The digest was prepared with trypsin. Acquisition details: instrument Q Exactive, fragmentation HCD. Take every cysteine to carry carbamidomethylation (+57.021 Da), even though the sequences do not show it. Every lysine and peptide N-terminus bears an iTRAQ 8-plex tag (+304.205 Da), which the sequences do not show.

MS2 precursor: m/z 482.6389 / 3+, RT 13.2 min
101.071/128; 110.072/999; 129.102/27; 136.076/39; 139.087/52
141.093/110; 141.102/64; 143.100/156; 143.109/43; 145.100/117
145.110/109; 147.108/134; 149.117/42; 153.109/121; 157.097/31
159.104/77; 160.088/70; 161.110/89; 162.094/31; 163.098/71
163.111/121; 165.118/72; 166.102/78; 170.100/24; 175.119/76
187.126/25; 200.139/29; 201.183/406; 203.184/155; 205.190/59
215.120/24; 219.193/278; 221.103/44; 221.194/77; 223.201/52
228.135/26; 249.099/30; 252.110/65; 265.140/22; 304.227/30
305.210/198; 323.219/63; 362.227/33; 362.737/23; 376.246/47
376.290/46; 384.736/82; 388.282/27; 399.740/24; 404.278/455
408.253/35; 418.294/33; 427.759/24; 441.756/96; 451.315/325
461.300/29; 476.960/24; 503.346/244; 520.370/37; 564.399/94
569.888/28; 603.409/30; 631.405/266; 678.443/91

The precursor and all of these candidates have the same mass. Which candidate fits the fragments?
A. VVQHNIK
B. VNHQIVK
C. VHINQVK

Candidate A: VVQHNIK.

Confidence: 98%
Interpreted peaks: 101.071 = imm. Q; 110.072 = imm. H; 200.139 = internal VQ-CO; 228.135 = internal VQ; 252.110 = internal HN; 305.210 = cleaved tag; 384.736 = b4²⁺; 399.740 = y4-NH3²⁺; 404.278 = b1; 408.253 = y4²⁺; 441.756 = b5²⁺; 451.315 = y1; 476.960 = precursor-NH3³⁺; 503.346 = b2; 564.399 = y2; 603.409 = a3; 631.405 = b3; 678.443 = y3